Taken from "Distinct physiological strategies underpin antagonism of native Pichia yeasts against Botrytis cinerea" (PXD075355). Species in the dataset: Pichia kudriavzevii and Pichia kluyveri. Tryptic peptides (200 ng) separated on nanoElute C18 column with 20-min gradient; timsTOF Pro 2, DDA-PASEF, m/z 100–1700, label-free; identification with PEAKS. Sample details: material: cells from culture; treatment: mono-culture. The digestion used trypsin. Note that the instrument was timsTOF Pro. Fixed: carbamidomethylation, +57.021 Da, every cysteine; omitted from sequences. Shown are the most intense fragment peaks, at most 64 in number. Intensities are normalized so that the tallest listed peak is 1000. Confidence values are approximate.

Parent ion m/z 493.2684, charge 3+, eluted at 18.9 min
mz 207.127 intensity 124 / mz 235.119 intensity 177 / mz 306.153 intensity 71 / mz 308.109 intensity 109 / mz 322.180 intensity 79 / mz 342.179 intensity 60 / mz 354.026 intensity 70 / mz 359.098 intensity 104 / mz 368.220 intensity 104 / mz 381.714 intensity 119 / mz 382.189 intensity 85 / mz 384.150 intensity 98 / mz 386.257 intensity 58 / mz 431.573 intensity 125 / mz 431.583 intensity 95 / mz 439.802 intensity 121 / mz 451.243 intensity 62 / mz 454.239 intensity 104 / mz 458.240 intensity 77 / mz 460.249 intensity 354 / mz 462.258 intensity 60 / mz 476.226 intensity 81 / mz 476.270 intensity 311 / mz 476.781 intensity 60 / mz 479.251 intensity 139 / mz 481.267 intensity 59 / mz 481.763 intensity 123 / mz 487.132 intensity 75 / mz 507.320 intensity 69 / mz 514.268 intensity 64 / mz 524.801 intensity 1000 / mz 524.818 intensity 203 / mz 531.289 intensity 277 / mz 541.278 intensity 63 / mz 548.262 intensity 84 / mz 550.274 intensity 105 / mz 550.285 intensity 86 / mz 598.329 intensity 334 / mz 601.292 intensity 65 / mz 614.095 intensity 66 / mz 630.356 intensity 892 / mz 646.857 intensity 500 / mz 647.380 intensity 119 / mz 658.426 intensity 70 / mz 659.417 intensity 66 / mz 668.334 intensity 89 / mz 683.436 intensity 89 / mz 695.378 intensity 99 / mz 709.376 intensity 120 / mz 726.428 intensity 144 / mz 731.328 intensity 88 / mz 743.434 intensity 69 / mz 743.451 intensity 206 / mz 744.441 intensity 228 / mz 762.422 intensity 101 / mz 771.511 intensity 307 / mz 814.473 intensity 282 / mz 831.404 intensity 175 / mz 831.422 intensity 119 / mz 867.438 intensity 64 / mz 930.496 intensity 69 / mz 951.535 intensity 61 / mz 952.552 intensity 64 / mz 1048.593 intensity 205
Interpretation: ANPFPHAIVAGVER
Estimated confidence: high
Mods: none
Formula: C67H104N20O18
Mass error: -0.3 ppm
Neutral mass: 1476.783 Da
Peak labels: 235.119 internal PH, 306.153 internal PHA, 342.179 internal PFP, 382.189 internal FPH, 431.573 y12+++, 460.249 y4, 476.270 y9++, 514.268 y5-NH3, 524.801 y10++, 531.289 y5, 550.274 internal PFPHA, 598.329 y11++, 630.356 y6, 646.857 y12++, 695.378 y13-NH3++, 726.428 y7-NH3, 743.434 y7, 814.473 y8, 831.422 b8-NH3, 930.496 b9-NH3, 951.535 y9, 1048.593 y10